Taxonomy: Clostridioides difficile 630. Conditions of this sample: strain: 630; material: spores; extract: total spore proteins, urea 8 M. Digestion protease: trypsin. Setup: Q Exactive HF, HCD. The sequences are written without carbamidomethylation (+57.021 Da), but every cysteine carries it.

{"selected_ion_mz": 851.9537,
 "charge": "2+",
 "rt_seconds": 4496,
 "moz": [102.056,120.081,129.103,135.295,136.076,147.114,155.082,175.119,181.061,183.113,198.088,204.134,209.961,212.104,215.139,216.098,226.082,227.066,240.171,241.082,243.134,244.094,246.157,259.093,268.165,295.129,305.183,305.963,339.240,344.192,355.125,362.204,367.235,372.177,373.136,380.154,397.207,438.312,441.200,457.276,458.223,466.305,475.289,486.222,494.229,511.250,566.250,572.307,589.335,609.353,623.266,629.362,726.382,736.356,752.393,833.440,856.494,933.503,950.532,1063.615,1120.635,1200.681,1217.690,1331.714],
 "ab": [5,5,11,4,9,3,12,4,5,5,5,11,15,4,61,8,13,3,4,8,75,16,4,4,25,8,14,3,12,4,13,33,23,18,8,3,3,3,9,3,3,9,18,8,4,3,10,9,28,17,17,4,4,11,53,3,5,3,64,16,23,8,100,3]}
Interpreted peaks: immonium E = 102.056 | y1-H2O = 129.103 | immonium Y = 136.076 | y1 = 147.114 | internal PG = 155.082 | internal GTG-H2O = 198.088 | y2 = 204.134 | internal NP = 212.104 | a2 = 215.139 | internal GTG = 216.098 | internal EN-H2O = 226.082 | internal EE-H2O = 241.082 | b2 = 243.134 | internal EN = 244.094 | internal EE = 259.093 | internal PGL = 268.165 | y3 = 305.183 | y4-H2O = 344.192 | internal EEN-H2O = 355.125 | y4 = 362.204 | internal PGLV = 367.235 | b3 = 372.177 | internal EEN = 373.136 | y5-H2O = 457.276 | a4 = 458.223 | internal PGLVV = 466.305 | y5 = 475.289 | b4 = 486.222 | b5-NH3 = 566.250 | y6-NH3 = 572.307 | y6 = 589.335 | y12++ = 609.353 | b6-NH3 = 623.266 | internal PGLVVY = 629.362 | b7-NH3 = 736.356 | y7 = 752.393 | b9-H2O = 933.503 | y9 = 950.532 | y10 = 1063.615 | y11 = 1120.635 | y12 = 1217.690
Proposed peptide: LEENPGLVVYNLGTGK (99%)
Modifications: none; Molecular formula: C76H123N19O25; Explained intensity: 87%; Bonds covered: 13 of 15; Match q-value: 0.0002; Protein match: UDP-glucose 4-epimerase (galE, Q183E8); Taxon: Clostridioides difficile; Measured neutral mass: 1701.893 Da; Residues the ladder does not order: L1-E2